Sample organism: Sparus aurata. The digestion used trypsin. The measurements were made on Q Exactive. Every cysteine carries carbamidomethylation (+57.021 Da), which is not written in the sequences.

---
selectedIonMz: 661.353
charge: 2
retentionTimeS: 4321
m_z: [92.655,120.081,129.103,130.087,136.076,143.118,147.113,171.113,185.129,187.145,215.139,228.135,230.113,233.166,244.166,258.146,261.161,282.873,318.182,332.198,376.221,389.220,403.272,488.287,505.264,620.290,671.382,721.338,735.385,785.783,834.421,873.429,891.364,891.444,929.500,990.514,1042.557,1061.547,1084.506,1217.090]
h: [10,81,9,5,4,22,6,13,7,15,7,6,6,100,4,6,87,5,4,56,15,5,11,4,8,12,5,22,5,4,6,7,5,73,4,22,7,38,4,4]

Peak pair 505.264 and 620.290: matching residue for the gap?
A residue mass of 115.027, that of aspartate (D), matches the observed gap of 115.026.

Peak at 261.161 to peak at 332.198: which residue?
The two peaks differ by 71.037; this matches alanine (A), residue mass 71.037.

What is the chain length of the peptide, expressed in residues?
12 residues long.

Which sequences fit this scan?
1. FLAVGLTDETQK (prob. 99%)

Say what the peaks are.
120.081,Imm-F
129.103,y1-18
130.087,y1-17
143.118,int. AV-28
147.113,y1
171.113,int. AV
185.129,int. LA
187.145,int. LT-28
215.139,int. LT
228.135,int. AVG
230.113,int. TQ
233.166,a2
258.146,y2-17
261.161,b2
332.198,b3
376.221,y3
488.287,b5
505.264,y4
620.290,y5
721.338,y6
834.421,y7
873.429,y8-18
891.444,y8
990.514,y9
1061.547,y10

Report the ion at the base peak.
At m/z 233.166 the ion is a2, which denotes the first 2 residues (FL), charge 1+, minus CO.

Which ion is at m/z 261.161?
It is b2 at m/z 261.161: the first 2 residues (FL), charge 1+.